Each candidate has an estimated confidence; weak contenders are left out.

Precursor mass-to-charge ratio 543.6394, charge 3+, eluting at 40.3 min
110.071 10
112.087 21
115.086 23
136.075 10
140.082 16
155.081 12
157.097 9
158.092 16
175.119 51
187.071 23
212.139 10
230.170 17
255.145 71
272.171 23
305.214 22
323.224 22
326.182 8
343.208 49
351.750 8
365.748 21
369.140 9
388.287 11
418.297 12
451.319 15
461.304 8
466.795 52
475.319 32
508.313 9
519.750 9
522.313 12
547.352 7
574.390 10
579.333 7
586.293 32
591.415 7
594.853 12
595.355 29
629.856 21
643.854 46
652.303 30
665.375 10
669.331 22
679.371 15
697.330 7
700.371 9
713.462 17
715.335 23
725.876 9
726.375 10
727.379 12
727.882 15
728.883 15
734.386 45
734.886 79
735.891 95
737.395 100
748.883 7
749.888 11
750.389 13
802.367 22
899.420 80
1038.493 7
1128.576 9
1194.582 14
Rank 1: (+304.21)-LGVRPSQ(+0.98)GGEAPR (confidence 99%)
Modifications: a TMTpro tag on the N-terminus and deamidation on Q7
Molecular formula: C63[13C]7H118N20[15N]2O22
Calculated mass: 1627.8967 Da
Precursor mass error: -0.2 ppm
Share of listed intensity explained: 45%
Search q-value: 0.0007
Source protein: Fibronectin (FN1, P02751)
Protein positions: 1117-1129
Measured neutral mass: 1627.896 Da
Annotated peaks: 112.087 [imm R-17], 157.097 [internal-GV], 158.092 [y1-17], 175.119 [y1], 187.071 [internal-Q(+0.98)G], 255.145 [y2-17], 272.171 [y2], 305.214 [whole tag], 326.182 [y3-17], 343.208 [y3], 365.748 [b4(2+)], 418.297 [b1], 475.319 [b2], 519.750 [y10-17(2+)], 522.313 [b7(2+)], 574.390 [b3], 579.333 [b9(2+)], 586.293 [y6], 643.854 [b10(2+)], 679.371 [b11(2+)], 697.330 [y7-18], 713.462 [b4-17], 715.335 [y7], 802.367 [y8], 899.420 [y9], 1038.493 [y10-17], 1194.582 [y12-17]

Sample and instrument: organism=Homo sapiens. The digest was prepared with trypsin. Data were collected with HCD fragmentation on Orbitrap Exploris 480.